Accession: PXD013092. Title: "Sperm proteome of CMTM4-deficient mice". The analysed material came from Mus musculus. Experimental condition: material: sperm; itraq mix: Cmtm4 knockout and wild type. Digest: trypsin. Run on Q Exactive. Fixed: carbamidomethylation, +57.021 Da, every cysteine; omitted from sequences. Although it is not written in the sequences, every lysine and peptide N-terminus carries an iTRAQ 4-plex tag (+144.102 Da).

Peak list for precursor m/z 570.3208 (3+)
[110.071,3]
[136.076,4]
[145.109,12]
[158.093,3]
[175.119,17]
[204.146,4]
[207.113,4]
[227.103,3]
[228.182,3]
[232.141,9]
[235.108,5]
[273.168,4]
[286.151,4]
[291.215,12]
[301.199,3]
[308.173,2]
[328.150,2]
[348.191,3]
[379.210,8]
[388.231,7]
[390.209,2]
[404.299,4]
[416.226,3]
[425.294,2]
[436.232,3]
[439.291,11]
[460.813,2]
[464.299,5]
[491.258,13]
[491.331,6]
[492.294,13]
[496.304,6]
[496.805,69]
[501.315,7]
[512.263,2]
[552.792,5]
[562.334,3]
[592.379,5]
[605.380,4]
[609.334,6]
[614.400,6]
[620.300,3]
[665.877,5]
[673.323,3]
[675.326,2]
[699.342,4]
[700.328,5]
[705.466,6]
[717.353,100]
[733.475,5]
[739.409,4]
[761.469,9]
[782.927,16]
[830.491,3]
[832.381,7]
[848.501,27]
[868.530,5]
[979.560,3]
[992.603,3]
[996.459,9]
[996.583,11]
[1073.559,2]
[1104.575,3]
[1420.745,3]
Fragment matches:
y1: 175.119
y3: 390.209
y4: 491.258
y5: 620.300
y6: 717.353
y7: 832.381
y8: 1104.575
y8++: 552.792
y9++: 609.334
y10++: 665.877
y11++: 739.409
b1: 232.141
b2: 379.210
b3: 492.294
b4: 605.380
b5++: 439.291
b6: 992.603
b6++: 496.805
y1-NH3: 158.093
y2-NH3: 286.151
y6-H2O: 699.342
y6-NH3: 700.328
a1: 204.146
a3: 464.299
int PE: 227.103
int PET: 328.150
int KD: 388.231
int LKD: 501.315
int LLKD: 614.400
intact tag: 145.109
First choice: SFLLKDPETSQR
Est. probability: 0.99
Mods: only the fixed ones | Elemental formula: C70[13C]6H125N19[15N]2O23 | Precursor mass error: +0.4 ppm | Cleavages seen: 10 of 11 | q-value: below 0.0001 | Protein: Serine hydroxymethyltransferase, mitochondrial (Shmt2, Q9CZN7) | Protein's organism: Mus musculus | Residues whose order the peaks leave open: S10-Q11